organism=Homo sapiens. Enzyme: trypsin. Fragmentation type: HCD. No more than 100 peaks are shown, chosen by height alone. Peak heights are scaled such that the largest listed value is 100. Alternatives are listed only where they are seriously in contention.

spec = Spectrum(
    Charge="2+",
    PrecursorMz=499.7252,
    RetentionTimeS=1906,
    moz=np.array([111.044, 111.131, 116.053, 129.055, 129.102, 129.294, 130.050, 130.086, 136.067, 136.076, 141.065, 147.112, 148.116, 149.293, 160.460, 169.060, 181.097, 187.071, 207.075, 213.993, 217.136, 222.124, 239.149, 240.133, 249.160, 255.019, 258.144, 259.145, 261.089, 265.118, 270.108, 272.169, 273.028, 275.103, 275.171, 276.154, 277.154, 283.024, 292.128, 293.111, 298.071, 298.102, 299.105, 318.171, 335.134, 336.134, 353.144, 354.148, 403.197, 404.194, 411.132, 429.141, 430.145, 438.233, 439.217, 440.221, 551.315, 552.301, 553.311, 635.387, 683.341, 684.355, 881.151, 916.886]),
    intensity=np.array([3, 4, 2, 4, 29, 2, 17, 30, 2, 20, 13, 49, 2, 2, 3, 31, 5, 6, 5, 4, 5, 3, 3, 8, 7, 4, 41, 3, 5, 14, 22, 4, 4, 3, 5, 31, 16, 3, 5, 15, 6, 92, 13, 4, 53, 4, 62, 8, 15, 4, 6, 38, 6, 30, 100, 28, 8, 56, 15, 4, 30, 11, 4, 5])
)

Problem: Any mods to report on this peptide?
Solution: Yes (deamidation on Q7).

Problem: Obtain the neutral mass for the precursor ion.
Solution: Multiplying (m/z − 1.00728) by 2 gives a neutral mass of 997.436 Da.

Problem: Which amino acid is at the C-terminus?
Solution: Lysine, K.

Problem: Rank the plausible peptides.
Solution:
#1 EGEMIYQ[Deamidated]K (secure, 99%)

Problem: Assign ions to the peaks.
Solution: 147.112 (y_1), 276.154 (y_2), 439.217 (y_3), 552.301 (y_4), 683.341 (y_5), 187.071 (b_2), 129.102 (y_1-H2O), 130.086 (y_1-NH3), 258.144 (y_2-H2O), 169.060 (b_2-H2O), 298.102 (b_3-H2O), 429.141 (b_4-H2O), 249.160 (internal IY-CO), 261.089 (internal EM), 265.118 (internal YQ[Deamidated]-CO), 277.154 (internal IY), 293.111 (internal YQ[Deamidated]), 136.076 (imm. Y), 148.116 (y_1 isotope), 259.145 (y_2-H2O isotope), 299.105 (b_3-H2O isotope), 430.145 (b_4-H2O isotope), 440.221 (y_3 isotope)

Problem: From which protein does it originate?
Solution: Docking protein 6 (DOK6, Q6PKX4), residues 215 to 222.

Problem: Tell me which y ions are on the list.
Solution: y1, y2, y3, y4 and y5.

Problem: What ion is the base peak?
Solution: For m/z 439.217, the assignment is y_3: the last 3 residues (YQK), charge 1+.

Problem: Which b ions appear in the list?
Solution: b2.